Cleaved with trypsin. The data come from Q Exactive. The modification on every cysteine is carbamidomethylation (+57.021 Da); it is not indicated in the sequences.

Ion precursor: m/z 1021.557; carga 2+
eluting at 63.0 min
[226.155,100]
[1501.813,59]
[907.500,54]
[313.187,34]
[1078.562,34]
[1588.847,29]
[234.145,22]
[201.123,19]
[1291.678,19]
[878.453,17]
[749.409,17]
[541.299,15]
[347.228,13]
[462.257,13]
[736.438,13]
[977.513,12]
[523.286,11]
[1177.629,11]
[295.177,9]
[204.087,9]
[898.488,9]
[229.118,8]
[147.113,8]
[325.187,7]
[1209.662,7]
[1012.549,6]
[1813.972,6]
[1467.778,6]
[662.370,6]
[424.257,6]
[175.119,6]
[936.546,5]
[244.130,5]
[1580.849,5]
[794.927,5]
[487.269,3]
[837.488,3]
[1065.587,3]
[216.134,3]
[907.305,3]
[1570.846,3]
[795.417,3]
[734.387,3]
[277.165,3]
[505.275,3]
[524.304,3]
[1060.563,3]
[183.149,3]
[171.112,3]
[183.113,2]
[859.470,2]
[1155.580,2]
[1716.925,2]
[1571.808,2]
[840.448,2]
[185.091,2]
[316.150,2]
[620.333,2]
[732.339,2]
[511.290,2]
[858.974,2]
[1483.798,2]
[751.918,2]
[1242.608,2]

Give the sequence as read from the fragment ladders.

The precursor sits at m/z 1021.557 with charge 2+, so the neutral mass is 2041.099 Da.

y ladder, read from the C-terminal end, beginning with water plus a proton (19.018):
y1 147.113: +128.095 = K
y2 234.145: +87.032 = S
y3 347.228: +113.083 = L/I
y4 462.257: +115.029 = D
y6 662.370: +200.113 = tentatively L/I + S, or T + V, order unknown
y7 749.409: +87.039 = S
y8 878.453: +129.044 = E
y9 977.513: +99.060 = V
y10 1078.562: +101.049 = T
y11 1177.629: +99.067 = V
y12 1291.678: +114.049 = N
y14 1501.813: +210.135 = tentatively L/I + P, order unknown
y15 1588.847: +87.034 = S
y16 1716.925: +128.078 = K
y17 1813.972: +97.047 = P
MH+ - last y ion: 228.13 = a gap that this step does not resolve

The b ladder begins at 1.007 (a proton) and is read from the N-terminus:
b2 229.118: +228.111 = tentatively D + L/I, or E + V, or M + P, order unknown
b(n) 541.299: +312.181 = a gap that this step does not resolve
b(n) 1065.587: +524.288 = a gap that this step does not resolve
b(n) 1467.778: +402.191 = a gap that this step does not resolve
b(n) 1580.849: +113.071 = L/I

b 1467.778 plus y 662.370 differs from the neutral mass plus two protons by 87.03 = S

From these steps alone: [228.111]PKS[210.135]NVTVESSLDLSK. L is written for L/I.

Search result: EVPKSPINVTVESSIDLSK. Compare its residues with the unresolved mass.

228.111: EV, 228.111 by calculation
210.135: PI, 210.137 by calculation
The peptide's calculated mass is 2041.094 Da.

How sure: confident, 99%
Assigned peaks:
ion	m/z
y1	147.113
int SP	185.091
a2	201.123
y2-H2O	216.134
int PK	226.155
b2	229.118
y2	234.145
int PKS-H2O	295.177
int PKS	313.187
int VES	316.150
int PIN	325.187
y3	347.228
int PINV	424.257
y4	462.257
b5-H2O	523.286
b5	541.299
b6-H2O	620.333
y6	662.370
b14++	734.387
y7	749.409
y15++	794.927
y16++	858.974
y16++ isotope	859.470
y8	878.453
y17-H2O++	898.488
y17++	907.500
y9	977.513
precursor-H2O++	1012.549
y10-H2O	1060.563
b10	1065.587
y10	1078.562
y11	1177.629
y12	1291.678
b14	1467.778
y14-H2O	1483.798
y14	1501.813
y15-H2O	1570.846
y15-NH3	1571.808
b15	1580.849
y15	1588.847
y16	1716.925
y17	1813.972